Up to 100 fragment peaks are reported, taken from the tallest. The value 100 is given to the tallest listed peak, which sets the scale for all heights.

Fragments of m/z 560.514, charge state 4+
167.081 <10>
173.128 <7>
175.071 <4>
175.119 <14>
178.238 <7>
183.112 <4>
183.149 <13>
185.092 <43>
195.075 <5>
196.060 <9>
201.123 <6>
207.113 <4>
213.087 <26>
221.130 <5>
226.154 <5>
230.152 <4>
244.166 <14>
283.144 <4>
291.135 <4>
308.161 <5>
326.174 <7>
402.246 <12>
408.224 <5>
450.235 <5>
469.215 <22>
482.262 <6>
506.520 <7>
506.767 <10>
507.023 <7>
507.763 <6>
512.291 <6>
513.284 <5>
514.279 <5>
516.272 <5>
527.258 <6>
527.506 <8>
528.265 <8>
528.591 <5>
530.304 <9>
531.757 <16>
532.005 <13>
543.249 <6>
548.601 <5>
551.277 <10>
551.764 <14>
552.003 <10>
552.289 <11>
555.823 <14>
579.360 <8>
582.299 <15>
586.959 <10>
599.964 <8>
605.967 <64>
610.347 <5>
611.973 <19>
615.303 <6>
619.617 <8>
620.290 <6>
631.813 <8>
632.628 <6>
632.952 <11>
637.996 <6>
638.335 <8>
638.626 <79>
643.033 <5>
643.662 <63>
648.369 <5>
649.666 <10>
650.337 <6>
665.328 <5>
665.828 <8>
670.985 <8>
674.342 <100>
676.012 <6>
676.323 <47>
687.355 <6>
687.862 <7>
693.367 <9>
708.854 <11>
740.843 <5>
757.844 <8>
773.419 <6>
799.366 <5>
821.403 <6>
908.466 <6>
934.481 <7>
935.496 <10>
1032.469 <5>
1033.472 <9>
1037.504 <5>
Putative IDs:
1) DPLGARDS[Phospho]PGRESQYQNLR [99%]
Molecular formula: C89H144N31O35P; Intensity explained: 42%; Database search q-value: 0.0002; Protein: IQ motif and SEC7 domain-containing protein 2 (Iqsec2, Q5DU25); Location: 75-93; Species: Mus musculus; Precursor neutral mass: 2238.027 Da; Residues the ladder does not order: A5-D7, P9-R11, S13-Q14, N17-L18
Ion assignments: {"175.119": "y1", "185.092": "a2", "195.075": "b2-H2O", "213.087": "b2", "308.161": "b3-H2O", "326.174": "b3", "402.246": "y3", "512.291": "y4-H2O", "513.284": "y4-NH3", "527.258": "internal PGRES", "530.304": "y4", "531.757": "y18++++", "532.005": "y18++++ isotope", "619.617": "y15+++", "638.626": "y16+++", "665.828": "y11-NH3++", "674.342": "y11++", "676.323": "y17+++", "693.367": "y5", "708.854": "y12-H3PO4++", "757.844": "y12++", "908.466": "y7", "1037.504": "y8"}

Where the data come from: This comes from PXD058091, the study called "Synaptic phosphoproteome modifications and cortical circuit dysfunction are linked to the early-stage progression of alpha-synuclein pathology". The sample originates from Mus musculus. Recorded for this sample: strain: C57; material: sensorimotor cortex homogenate; treatment: monomeric alpha-synuclein (control); time: 3 months post-injection; extract: phosphopeptide enrichment (PolyMAC). The peptides result from digestion with trypsin. The peptide ions were fragmented by HCD; the mass spectrometer was Orbitrap Fusion Lumos.